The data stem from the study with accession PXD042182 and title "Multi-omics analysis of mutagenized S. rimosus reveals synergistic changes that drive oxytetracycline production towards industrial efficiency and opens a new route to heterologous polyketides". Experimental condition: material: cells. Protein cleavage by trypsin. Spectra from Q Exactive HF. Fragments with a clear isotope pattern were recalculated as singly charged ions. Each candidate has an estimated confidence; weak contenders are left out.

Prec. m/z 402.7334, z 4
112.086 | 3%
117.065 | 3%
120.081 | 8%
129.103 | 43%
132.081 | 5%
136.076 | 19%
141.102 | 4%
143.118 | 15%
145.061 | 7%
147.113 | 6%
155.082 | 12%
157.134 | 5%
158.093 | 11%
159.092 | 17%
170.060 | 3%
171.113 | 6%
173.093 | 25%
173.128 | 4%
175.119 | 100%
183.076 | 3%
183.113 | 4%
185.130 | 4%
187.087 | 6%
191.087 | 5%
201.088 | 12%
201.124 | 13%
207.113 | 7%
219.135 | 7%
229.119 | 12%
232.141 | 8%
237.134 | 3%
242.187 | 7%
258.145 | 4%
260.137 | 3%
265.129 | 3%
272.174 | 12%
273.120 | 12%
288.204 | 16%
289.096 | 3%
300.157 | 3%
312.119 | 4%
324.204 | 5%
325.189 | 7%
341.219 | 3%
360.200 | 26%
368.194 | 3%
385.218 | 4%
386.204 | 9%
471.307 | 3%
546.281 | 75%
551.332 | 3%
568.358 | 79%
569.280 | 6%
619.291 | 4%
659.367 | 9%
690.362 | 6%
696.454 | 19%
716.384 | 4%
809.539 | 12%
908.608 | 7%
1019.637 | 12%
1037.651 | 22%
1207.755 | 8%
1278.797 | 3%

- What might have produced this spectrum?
  AEEAGIEVLKPAKPR (99%)

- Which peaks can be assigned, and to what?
  175.119 [y(1)], 568.358 [y(5)], 173.093 [a(2)], 1037.651 [y(9)], 696.454 [y(6)], 143.118 [GI-CO internal], 201.124 [EV-CO internal], 201.088 [b(2)], 809.539 [y(7)], 272.174 [y(2)], 1019.637 [y(9)-H2O], 229.119 [EV internal], 158.093 [y(1)-NH3], 1207.755 [y(11)], 908.608 [y(8)], 242.187 [LK internal], 171.113 [GI internal], 312.119 [b(3)-H2O], 300.157 [GIE internal], 112.086 [imm(R-NH3)], 183.076 [b(2)-H2O], 471.307 [y(4)], 1278.797 [y(12)], 551.332 [y(5)-NH3]

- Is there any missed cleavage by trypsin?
  Count: 0.